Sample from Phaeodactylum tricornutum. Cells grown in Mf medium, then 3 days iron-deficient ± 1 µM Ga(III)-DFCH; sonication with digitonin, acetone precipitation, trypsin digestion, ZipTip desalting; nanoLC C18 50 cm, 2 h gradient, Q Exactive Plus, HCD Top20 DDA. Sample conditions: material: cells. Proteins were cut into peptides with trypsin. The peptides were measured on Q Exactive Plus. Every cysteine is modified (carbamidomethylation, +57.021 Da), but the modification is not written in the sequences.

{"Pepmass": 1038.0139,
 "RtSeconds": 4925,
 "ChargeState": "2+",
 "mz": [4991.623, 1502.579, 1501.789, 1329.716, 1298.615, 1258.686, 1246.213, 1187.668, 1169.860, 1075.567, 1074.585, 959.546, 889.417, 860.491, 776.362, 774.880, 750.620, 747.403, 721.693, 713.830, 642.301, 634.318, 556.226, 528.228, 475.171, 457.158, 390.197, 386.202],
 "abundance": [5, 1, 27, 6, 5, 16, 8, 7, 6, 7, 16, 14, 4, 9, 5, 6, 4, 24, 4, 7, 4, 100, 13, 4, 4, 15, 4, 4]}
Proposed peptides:
#1 ETEDVGDAALDVLLPFDQK	firm, 99%
Formula: C91H143N21O34
Mass error: +1.3 ppm
Bonds covered: 11 of 18
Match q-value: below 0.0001
Source protein: leucine--tRNA ligase (PHATRDRAFT_11088, B7FUC3)
Neutral mass: 2074.013 Da
Order taken from the database: E1-D4, G6-D7, P15-F16, D17-K19
Peak labels: y3 (390.197) | b4-18 (457.158) | b4 (475.171) | b5-18 (556.226) | y5 (634.318) | y6 (747.403) | y7 (860.491) | y8 (959.546) | y9 (1074.585) | y10 (1187.668) | y11 (1258.686) | y12 (1329.716) | y14 (1501.789)